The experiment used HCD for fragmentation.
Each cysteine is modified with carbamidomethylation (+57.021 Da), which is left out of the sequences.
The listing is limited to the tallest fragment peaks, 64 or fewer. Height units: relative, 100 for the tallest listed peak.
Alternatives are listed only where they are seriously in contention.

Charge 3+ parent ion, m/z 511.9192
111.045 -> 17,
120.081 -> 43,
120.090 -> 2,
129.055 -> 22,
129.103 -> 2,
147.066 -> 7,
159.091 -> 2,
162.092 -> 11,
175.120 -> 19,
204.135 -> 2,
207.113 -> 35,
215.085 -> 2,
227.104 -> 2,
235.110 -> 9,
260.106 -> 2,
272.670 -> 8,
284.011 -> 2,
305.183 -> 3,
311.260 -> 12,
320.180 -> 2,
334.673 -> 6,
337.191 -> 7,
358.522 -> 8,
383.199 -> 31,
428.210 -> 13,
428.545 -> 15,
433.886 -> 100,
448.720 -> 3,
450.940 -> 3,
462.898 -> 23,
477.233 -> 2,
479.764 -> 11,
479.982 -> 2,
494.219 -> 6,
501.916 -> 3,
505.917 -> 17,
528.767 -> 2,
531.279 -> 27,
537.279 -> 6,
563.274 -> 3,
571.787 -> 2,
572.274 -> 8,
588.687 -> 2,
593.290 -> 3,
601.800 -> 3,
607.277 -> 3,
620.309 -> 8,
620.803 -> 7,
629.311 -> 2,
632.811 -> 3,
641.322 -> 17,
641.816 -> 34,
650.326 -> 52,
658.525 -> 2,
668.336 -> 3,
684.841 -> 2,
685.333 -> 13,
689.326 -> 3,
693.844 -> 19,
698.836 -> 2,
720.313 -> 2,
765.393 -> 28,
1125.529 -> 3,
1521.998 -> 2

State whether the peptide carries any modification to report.
No, there is none to report.

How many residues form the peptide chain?
Its length is 12 residues.

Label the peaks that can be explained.
433.886 (y10+++), 650.326 (y10++), 120.081 (imm. F), 207.113 (a2+), 641.816 (y10-NH3++), 462.898 (y11+++), 175.120 (y1+), 693.844 (y11++), 505.917 (prec-H2O+++), 641.322 (y10-H2O++), 685.333 (y11-NH3++), 479.764 (y7++), 235.110 (b2+), 272.670 (y4++), 337.191 (y5++), 537.279 (y8++), 593.290 (y9-NH3++), 601.800 (y9++), 528.767 (y8-NH3++), 684.841 (y11-H2O++), 227.104 (internal PE)

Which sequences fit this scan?
1) FSPEDREENVRR [almost certain]